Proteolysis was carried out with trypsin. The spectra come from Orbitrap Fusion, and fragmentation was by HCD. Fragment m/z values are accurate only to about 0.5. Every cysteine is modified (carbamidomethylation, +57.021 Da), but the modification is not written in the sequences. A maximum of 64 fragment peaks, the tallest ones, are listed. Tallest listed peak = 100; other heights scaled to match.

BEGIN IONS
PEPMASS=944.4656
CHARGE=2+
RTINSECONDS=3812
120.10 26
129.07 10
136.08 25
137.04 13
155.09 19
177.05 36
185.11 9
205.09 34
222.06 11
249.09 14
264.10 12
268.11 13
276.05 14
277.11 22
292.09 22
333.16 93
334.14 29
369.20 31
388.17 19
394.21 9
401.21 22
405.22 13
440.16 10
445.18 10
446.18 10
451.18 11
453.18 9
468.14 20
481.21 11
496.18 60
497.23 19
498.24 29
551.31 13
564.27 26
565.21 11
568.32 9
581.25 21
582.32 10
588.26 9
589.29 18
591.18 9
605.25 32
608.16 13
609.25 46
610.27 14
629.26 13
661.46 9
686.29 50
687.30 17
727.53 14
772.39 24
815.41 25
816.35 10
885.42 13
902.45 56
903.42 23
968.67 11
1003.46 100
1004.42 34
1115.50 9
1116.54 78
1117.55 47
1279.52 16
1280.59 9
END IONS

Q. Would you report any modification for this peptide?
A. Yes, the peptide bears a heavy SILAC label on K16.

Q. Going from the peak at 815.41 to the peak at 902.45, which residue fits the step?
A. The gap comes to 87.04. The residue that fits is serine (S), residue mass 87.03.

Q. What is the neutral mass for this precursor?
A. By the relation M = (m/z − 1.00728) × 2, M is 1886.917 Da.

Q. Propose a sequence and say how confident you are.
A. GFQYLYLTSEGMETLK[Label:13C(6)15N(2)]
Probability: 99%

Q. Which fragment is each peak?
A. 1003.46: y9, 333.16: b3, 1116.54: y10, 496.18: b4, 902.45: y8, 686.29: y6, 1117.55: y10 iso1, 609.25: b5, 177.05: a2, 205.09: b2, 1004.42: y9 iso1, 369.20: y3, 498.24: y4, 120.10: F immonium, 136.08: Y immonium, 815.41: y7, 772.39: b6, 903.42: y8 iso1, 581.25: a5, 468.14: a4, 155.09: y1, 497.23: b4 iso1, 687.30: y6 iso1, 1279.52: y11, 610.27: b5 iso1, 885.42: b7, 268.11: y2, 629.26: y5, 481.21: y4-NH3, 816.35: y7 iso1, 1280.59: y11 iso1, 591.18: b5-H2O

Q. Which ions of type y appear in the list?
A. y1, y2, y3, y4, y5, y6, y7, y8, y9, y10 and y11.

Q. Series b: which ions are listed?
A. b2, b3, b4, b5, b6 and b7.

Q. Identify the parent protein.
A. Acetyl-CoA carboxylase (ACC1, Q00955), residues 1652 to 1667.

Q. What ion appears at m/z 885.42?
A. What appears at m/z 885.42 is b7, namely the first 7 residues (GFQYLYL), charge 1+.